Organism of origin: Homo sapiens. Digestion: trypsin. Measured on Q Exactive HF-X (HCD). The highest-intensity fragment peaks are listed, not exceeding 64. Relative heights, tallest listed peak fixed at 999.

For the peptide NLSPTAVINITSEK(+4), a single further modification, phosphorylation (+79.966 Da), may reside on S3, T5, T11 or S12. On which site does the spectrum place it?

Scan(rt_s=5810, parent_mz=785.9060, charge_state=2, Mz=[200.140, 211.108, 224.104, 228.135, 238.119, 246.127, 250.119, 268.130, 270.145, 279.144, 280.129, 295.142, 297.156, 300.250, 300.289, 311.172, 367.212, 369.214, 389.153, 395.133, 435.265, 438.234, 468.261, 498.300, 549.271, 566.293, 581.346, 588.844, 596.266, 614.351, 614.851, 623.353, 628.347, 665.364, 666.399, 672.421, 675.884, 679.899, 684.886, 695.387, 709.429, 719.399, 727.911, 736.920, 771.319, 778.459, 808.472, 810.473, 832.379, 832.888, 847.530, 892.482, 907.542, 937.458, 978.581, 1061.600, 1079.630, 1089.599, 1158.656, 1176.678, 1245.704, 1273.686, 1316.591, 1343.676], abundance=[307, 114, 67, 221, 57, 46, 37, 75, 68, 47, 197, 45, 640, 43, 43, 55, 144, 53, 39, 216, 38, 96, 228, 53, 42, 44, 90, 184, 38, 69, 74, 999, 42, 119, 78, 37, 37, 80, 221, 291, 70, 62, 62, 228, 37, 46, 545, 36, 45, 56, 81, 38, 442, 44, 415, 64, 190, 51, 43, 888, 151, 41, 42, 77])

The position is S3, as in NLS(ph)PTAVINITSEK(+4). Placement on S3 fits b3 at 395.133, y10 at 1079.630 and y11 at 1176.678; placement on T5 does not. Agreement with y7 at 808.472, y8 at 907.542 and y11 at 1176.678 is found for S3 but not for T11. Localization to S3 is in line with y7 at 808.472, y8 at 907.542 and y11 at 1176.678; localization to S12 is not.

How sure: near certain, 99%
Annotation:
| m/z | ion |
|---|---|
| 367.212 | y3 |
| 468.261 | y4 |
| 581.346 | y5 |
| 695.387 | y6 |
| 808.472 | y7 |
| 907.542 | y8 |
| 978.581 | y9 |
| 1079.630 | y10 |
| 1176.678 | y11 |
| 588.844 | y11²⁺ |
| 1343.676 | y12 |
| 228.135 | b2 |
| 395.133 | b3 |
| 1245.704 | y12-H3PO4 |
| 623.353 | y12-H3PO4²⁺ |
| 679.899 | y13-H3PO4²⁺ |
| 211.108 | b2-NH3 |
| 297.156 | b3-H3PO4 |
| 566.293 | b6-H3PO4 |
| 665.364 | b7-H3PO4 |
| 892.482 | b9-H3PO4 |
| 200.140 | a2 |
| 736.920 | parent-H3PO4²⁺ |
| 270.145 | PTA internal |
| 369.214 | PTAV internal |